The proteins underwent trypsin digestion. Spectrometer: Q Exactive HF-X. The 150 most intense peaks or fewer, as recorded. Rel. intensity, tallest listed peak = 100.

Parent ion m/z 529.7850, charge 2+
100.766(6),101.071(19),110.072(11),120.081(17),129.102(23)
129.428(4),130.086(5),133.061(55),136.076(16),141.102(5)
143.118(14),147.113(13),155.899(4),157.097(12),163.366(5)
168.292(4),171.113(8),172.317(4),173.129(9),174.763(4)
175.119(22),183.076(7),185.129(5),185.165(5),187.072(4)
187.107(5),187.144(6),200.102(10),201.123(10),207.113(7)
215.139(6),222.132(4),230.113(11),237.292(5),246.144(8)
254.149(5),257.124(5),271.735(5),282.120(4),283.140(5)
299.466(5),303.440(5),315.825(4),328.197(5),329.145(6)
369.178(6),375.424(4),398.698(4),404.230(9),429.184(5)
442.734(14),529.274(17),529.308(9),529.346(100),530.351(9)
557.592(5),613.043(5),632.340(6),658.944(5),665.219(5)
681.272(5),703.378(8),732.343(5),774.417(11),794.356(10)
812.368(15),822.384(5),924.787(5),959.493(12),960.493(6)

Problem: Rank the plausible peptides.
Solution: VGQAALDAWK
How sure: 0.99

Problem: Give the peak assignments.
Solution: 101.071 is imm. Q | 129.102 is a2+ | 130.086 is y1-NH3+ | 147.113 is y1+ | 157.097 is b2+ | 257.124 is internal GQA | 404.230 is y3+ | 442.734 is y8-H2O++ | 632.340 is y5+ | 703.378 is y6+ | 774.417 is y7+ | 959.493 is y9+ | 960.493 is y9+ M+1

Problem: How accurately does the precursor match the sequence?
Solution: Calculation gives m/z 529.7851, hence an error of -0.2 ppm.

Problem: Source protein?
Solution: Lysine--tRNA ligase 1 (lysS1, P9WFU9, Mycobacterium tuberculosis), residues 99 to 108.